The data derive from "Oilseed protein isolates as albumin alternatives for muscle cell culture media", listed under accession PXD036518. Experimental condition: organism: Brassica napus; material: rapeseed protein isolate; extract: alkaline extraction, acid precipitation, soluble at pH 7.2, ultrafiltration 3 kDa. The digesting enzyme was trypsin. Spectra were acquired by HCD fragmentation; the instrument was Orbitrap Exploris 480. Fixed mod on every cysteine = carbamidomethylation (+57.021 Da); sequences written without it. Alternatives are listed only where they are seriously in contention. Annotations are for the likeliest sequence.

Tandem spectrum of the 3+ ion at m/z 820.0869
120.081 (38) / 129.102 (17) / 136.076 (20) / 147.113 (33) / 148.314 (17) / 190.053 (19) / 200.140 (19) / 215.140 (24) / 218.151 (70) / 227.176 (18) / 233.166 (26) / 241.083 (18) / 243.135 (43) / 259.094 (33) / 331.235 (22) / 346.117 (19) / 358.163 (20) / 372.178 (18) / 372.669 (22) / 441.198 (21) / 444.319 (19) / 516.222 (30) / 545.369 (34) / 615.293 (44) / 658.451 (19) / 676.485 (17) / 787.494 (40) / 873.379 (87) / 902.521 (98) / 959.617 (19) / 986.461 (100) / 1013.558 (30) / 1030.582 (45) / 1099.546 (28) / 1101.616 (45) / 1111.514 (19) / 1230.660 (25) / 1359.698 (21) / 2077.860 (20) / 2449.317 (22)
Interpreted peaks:
* 147.113 = y1 +K
* 218.151 = y2 +A
* 331.235 = y3 +I
* 444.319 = y4 +L
* 545.369 = y5 +T
* 658.451 = y6 +L
* 787.494 = y7 +E
* 902.521 = y8 +D
* 1030.582 = y9 +Q
* 1101.616 = y10 +A
* 1230.660 = y11 +E
* 1359.698 = y12 +E
* 516.222 = b5
* 615.293 = b6 +V
* 873.379 = b8 +EE
* 986.461 = b9 +L
* 1099.546 = b10 +I
* 129.102 = y1-H2O
* 200.140 = y2-H2O
* 1013.558 = y9-NH3
* 215.140 = internal LT
* 227.176 = internal LI
* 241.083 = internal EE-H2O
* 243.135 = internal EL
* 259.094 = internal EE
* 346.117 = internal CGQ
* 358.163 = internal VEE
* 372.178 = internal EEL
Putative peptide: LGCGQVEELIEEAQDELTLIAK
How sure: 0.99
Other candidates: none close
Monoisotopic mass: 2457.2309 Da
Mass error: +3.3 ppm
Neutral mass: 2457.239 Da
Residues the ladder does not order: L1-Q5